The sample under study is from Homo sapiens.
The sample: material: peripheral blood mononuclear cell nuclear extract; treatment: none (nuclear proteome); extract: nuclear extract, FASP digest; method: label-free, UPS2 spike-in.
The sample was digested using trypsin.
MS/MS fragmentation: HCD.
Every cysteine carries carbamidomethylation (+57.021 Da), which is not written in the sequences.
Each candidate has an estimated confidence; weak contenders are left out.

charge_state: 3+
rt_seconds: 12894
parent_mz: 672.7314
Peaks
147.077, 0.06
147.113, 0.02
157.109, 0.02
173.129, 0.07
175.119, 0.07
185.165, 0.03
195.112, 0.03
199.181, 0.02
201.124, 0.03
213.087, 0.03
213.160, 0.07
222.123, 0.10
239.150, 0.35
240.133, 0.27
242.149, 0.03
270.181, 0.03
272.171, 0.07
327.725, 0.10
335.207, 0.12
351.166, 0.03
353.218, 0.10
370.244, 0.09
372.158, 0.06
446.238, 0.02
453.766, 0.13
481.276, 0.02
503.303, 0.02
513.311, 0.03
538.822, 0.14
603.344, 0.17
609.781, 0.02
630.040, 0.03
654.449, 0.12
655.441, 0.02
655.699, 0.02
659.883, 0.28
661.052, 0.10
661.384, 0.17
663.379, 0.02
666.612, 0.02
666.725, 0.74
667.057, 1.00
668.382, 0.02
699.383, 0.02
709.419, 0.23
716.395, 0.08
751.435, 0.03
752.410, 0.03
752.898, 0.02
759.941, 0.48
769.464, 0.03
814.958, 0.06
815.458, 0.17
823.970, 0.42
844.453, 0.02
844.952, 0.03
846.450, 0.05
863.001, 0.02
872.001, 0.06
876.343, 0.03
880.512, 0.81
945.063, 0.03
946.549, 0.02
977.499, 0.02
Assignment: QKLQTVLEAVHDLLRPR
Probability: 99%
Modifications: none; Chemical formula: C89H154N28O25; Theoretical neutral mass: 2015.1640 Da; Precursor mass error: +4.2 ppm; Explained intensity: 82%; Protein match: Beta-parvin (PARVB, Q9HBI1); Position in protein: 147-163; Species: Homo sapiens; Observed mass: 2015.172 Da; Order taken from the database: L13-R15
Peak assignments: {"157.109": "y1-H2O", "173.129": "internal TV-CO", "175.119": "y1", "185.165": "internal VL-CO", "201.124": "internal TV", "213.160": "internal VL", "239.150": "b2-H2O", "240.133": "b2-NH3", "242.149": "internal LQ", "272.171": "y2", "327.725": "y5++", "353.218": "b3-NH3", "370.244": "b3", "453.766": "y7++", "481.276": "b4-NH3", "503.303": "y8++", "538.822": "y9++", "603.344": "y10++", "630.040": "y16+++", "654.449": "y5", "659.883": "y11++", "666.725": "precursor-H2O+++", "667.057": "precursor-NH3+++", "709.419": "y12++", "751.435": "y13-NH3++", "759.941": "y13++", "769.464": "y6", "814.958": "y14-H2O++", "815.458": "y14-NH3++", "823.970": "y14++", "872.001": "y15-NH3++", "880.512": "y15++"}